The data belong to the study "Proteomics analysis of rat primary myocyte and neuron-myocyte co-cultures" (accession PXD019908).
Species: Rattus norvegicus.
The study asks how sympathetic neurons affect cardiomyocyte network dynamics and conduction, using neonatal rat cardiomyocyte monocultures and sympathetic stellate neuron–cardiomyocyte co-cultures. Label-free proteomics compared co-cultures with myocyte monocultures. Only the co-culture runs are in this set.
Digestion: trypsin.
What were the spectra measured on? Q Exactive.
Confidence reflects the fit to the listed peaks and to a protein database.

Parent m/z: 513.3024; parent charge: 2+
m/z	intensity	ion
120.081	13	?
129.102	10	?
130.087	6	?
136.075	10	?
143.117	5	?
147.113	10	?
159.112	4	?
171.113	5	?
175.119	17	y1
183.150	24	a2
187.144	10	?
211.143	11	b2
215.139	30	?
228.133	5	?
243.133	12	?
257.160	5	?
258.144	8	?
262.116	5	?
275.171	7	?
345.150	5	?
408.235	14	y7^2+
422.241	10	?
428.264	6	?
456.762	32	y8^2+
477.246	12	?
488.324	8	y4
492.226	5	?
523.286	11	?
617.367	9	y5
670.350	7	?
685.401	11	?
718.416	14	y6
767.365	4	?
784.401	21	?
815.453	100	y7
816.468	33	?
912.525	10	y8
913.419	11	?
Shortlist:
#1 LPPTESIIR (confident)
Chemical formula: C46H80N12O14
Monoisotopic mass: 1024.5917 Da
Error: -1.4 ppm
Intensity explained: 46%
Species: Rattus norvegicus